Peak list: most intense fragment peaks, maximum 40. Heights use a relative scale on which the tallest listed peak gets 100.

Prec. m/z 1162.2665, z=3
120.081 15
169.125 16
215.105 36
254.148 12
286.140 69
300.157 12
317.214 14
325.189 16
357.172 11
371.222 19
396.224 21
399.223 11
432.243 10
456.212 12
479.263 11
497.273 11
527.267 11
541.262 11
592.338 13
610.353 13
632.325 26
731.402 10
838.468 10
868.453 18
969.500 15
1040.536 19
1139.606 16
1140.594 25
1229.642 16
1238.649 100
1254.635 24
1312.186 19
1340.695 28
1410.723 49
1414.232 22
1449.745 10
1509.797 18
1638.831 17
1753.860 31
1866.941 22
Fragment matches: 120.081 (immonium F); 215.105 (b2); 254.148 (internal PVG); 286.140 (b3); 300.157 (internal DAI); 317.214 (y3); 325.189 (internal PVGA); 396.224 (internal PVGAA); 399.223 (b4); 432.243 (y4); 497.273 (internal PVGAAT); 632.325 (y6); 731.402 (y7); 868.453 (y8); 969.500 (y9); 1040.536 (y10); 1139.606 (y11); 1140.594 (y23^2); 1229.642 (y25-18^2); 1238.649 (y25^2); 1254.635 (y12); 1312.186 (y26^2); 1340.695 (y27^2); 1410.723 (y14); 1414.232 (y28^2); 1449.745 (y29^2); 1509.797 (y15); 1638.831 (y16); 1753.860 (y17); 1866.941 (y18)
Call: VDAISTAFGFPVGAATLIDEVGVDVATHVAEDLGK, probability 99%
Formula: C156H246N38O52
Calculated monoisotopic mass: 3483.7773 Da
Error: +0.1 ppm
Explained intensity: 85%
Bond coverage: 23 of 34
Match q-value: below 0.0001
Residues the ladder does not order: V1-D2, S5-T6, P11-V12, G13-L17, G22-V23, A30-E31, L33-K35

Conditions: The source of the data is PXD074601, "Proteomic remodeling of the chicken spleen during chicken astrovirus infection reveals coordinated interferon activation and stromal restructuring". Sampled organism(s): Gallus gallus. Conditions of this sample: strain: specific-pathogen-free White Leghorn; material: spleen; time: 4 days post-infection. Enzyme: trypsin. The experiment used Q Exactive as its mass spectrometer.